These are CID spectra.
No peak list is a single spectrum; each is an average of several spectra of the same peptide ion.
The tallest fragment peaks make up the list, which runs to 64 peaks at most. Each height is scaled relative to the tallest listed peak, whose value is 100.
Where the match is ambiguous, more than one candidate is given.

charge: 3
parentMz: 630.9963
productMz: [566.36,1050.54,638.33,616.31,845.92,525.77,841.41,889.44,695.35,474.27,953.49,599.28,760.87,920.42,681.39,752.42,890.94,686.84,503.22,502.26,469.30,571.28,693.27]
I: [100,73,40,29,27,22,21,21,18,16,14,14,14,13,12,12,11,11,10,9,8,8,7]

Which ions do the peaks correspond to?
y(4) = 469.30, y(5) +P = 566.36, y(6) +D = 681.39, y(7) +A = 752.42, y(9) +SN = 953.49, y(10) +P = 1050.54, y(10) 2+ = 525.77, y(12) 2+ +PQ = 638.33, y(13) 2+ +N = 695.35, y(14) 2+ +M = 760.87, y(16) 2+ +GI = 845.92, y(17) 2+ +S = 889.44, b(5) = 502.26, b(6) +N = 616.31, b(8) +PQ = 841.41, y(13)-NH3 2+ = 686.84, b(6)-NH3 = 599.28, a(5) = 474.27

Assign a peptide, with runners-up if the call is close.
LSGIMNPQPSNADPPKPK
ID confidence: very strong

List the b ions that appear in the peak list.
b5, b6 and b8.

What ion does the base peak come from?
At m/z 566.36 the ion is y(5), which denotes the last 5 residues (PPKPK), charge 1+.

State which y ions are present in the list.
y4, y5, y6, y7, y9, y10, y12, y13, y14, y16 and y17.